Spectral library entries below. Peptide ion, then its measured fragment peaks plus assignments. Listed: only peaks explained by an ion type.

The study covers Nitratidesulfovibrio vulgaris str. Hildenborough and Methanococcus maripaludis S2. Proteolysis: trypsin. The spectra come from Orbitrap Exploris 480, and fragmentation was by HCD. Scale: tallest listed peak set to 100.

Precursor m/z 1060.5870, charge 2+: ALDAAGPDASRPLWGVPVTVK
129.1026	36	y1-H2O
130.0872	9	y1-NH3
147.1136	22	y1
157.1347	8	a2
185.1292	6	b2
246.1837	11	y2
258.1122	5	int(DAA)
280.1666	16	int(PVT-H2O)
298.1771	23	int(PVT)
300.1554	18	b3
343.2029	7	a4
347.2305	34	y3
371.1969	10	b4
397.2479	8	int(VPVT)
414.2378	6	a5
442.2368	8	b5
499.2580	8	b6
525.3383	6	y5-H2O
543.3523	100	y5
642.4259	5	y6
699.4540	7	y7
705.4208	8	y13²⁺
739.8805	9	b15²⁺
789.4128	12	b16²⁺
811.4628	8	y15²⁺
839.9717	13	y16²⁺
840.4736	18	y16²⁺ M+1
875.4913	6	y17²⁺
911.0135	26	y18²⁺
911.5105	39	y18²⁺ M+1
968.5366	5	y19²⁺
969.0359	10	y19²⁺ M+1
1025.5060	14	b11
1052.0562	29	p-NH3²⁺
1095.6755	6	y10
1235.6672	8	b13
1409.8478	6	y13
1421.7427	9	b14
1478.7650	6	b15
1577.8134	56	b16
1621.9390	6	y15
1622.9336	6	y15 M+1
1678.9684	11	y16
1773.9763	7	b18
How sure: 99%

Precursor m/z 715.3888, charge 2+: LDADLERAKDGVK
129.1026	31	y1-H2O
130.0865	15	y1-NH3
147.1130	37	y1
201.1239	8	a2
229.1188	22	b2
246.1819	5	y2
300.1563	5	b3
302.0995	3	int(DAD)
303.2033	53	y3
400.2192	4	y4-H2O
415.1821	13	b4
418.2303	16	y4
499.2967	3	y9-H2O²⁺
508.2997	30	y9²⁺
546.3267	3	y5
564.2897	4	b10²⁺
565.8117	5	y10²⁺
592.3280	11	y11-H2O²⁺
592.8131	13	y11-NH3²⁺
601.3316	100	y11²⁺
617.3641	4	y6
633.3301	3	b12-H2O²⁺
642.3351	19	b12²⁺
650.3334	4	y12-NH3²⁺
657.3160	3	b6
658.8443	15	y12²⁺
706.3820	66	p-H2O²⁺
773.4667	10	y7
813.4105	6	b7
884.4547	7	b8
902.5060	7	y8
1012.5479	18	b9
1015.6012	6	y9
1109.5535	3	b10-H2O
1127.5713	57	b10
1130.6285	5	y10
1184.5924	10	b11
1201.6635	6	y11
1255.6677	13	a12
1283.6643	29	b12
1316.6893	4	y12
How sure: 99%